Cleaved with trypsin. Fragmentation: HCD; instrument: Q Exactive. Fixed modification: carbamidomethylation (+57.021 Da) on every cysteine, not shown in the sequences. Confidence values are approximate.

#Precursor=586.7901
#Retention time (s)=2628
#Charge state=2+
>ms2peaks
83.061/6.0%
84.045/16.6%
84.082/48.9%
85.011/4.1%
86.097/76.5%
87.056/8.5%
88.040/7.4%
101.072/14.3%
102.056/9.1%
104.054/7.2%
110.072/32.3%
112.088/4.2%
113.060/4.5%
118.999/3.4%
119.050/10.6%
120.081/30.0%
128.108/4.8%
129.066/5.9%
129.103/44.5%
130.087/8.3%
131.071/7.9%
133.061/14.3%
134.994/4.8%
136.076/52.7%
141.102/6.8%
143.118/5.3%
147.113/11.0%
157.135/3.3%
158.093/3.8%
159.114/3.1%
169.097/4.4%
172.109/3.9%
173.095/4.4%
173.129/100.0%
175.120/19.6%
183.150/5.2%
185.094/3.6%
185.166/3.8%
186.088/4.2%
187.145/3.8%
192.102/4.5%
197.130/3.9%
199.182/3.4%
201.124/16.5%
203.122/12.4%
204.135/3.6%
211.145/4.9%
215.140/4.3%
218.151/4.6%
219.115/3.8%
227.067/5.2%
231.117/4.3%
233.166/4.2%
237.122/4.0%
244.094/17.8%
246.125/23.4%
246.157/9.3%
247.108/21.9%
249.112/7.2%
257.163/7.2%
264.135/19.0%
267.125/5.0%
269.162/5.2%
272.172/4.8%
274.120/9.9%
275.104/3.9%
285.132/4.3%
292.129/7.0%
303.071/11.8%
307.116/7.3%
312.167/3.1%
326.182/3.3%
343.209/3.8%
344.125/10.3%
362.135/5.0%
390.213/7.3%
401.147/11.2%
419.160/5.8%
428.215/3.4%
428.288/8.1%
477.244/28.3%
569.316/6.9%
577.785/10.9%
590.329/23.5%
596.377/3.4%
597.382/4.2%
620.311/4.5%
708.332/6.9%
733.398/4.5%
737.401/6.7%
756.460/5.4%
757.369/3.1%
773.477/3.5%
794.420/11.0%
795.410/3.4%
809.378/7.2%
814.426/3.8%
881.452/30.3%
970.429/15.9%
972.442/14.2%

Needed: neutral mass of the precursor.
By the relation M = (m/z − 1.00728) × 2, M is 1171.566 Da.

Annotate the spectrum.
m/z 175.120: y1 +R
m/z 390.213: y4 +GGT
m/z 477.244: y5 +S
m/z 590.329: y6 +L
m/z 737.401: y7 +F
m/z 794.420: y8 +G
m/z 881.452: y9 +S
m/z 292.129: b2 +QY
m/z 158.093: y1-17
m/z 274.120: b2-18
m/z 275.104: b2-17
m/z 362.135: b3-17
m/z 419.160: b4-17
m/z 101.072: a1
m/z 264.135: a2
m/z 577.785: prec-18^2
m/z 84.045: immonium Q-17
m/z 86.097: immonium L/I
m/z 112.088: immonium R-17
m/z 120.081: immonium F
m/z 136.076: immonium Y

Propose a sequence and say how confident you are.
{"QYSGFLSGGTR": "99%"}

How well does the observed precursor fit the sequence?
m/z (calc) = 586.7884; error = +2.9 ppm.